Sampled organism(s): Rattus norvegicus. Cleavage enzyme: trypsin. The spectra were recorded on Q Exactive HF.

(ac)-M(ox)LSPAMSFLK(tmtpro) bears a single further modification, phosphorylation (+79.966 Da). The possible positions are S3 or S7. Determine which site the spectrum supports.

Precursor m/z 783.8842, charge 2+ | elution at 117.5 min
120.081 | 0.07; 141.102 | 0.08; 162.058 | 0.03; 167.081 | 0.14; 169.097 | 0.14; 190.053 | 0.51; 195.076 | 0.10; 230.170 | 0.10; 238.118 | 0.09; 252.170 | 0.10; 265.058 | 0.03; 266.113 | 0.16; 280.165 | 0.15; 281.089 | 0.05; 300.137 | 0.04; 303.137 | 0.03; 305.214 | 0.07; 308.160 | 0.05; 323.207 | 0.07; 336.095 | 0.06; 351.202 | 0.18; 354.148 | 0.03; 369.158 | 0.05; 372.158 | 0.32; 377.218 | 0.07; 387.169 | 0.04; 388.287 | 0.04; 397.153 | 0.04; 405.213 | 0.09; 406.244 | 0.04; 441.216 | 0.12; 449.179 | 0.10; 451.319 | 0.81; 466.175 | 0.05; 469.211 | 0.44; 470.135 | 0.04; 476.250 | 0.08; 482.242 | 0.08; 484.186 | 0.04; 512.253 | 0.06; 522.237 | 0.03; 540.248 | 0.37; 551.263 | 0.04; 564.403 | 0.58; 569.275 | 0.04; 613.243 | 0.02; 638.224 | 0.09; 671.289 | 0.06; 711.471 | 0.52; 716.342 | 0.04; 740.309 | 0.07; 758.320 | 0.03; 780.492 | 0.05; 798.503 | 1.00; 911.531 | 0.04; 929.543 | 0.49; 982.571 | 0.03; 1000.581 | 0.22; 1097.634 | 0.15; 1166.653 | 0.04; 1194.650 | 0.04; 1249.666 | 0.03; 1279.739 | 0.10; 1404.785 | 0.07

Ion evidence (y4 at 798.503, y5 at 929.543 and y6 at 1000.581) fits S3, not S7. The modification sits at S3, so the peptide is (ac)-M(ox)LS(ph)PAMSFLK(tmtpro).

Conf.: 0.99
Peaks accounted for: imm(F) at 120.08, internal PA-CO at 141.10, a1 at 162.06, internal PA at 169.10, b1 at 190.05, internal S(ph)P at 265.06, internal LS(ph) at 281.09, internal PAM at 300.14, b2 at 303.14, cleaved tag at 305.21, internal S(ph)PA at 336.10, b3-H3PO4 at 372.16, internal PAMS at 387.17, internal LS(ph)PA at 449.18, y1 at 451.32, b4-H3PO4 at 469.21, b3 at 470.14, b5-H3PO4 at 540.25, y2 at 564.40, b5 at 638.22, b6-H3PO4 at 671.29, y3 at 711.47, b7-H3PO4 at 758.32, y4-H2O at 780.49, y4 at 798.50, y5-H2O at 911.53, y5 at 929.54, y6-H2O at 982.57, y6 at 1000.58, y7 at 1097.63, y8-H3PO4 at 1166.65, y9-H3PO4 at 1279.74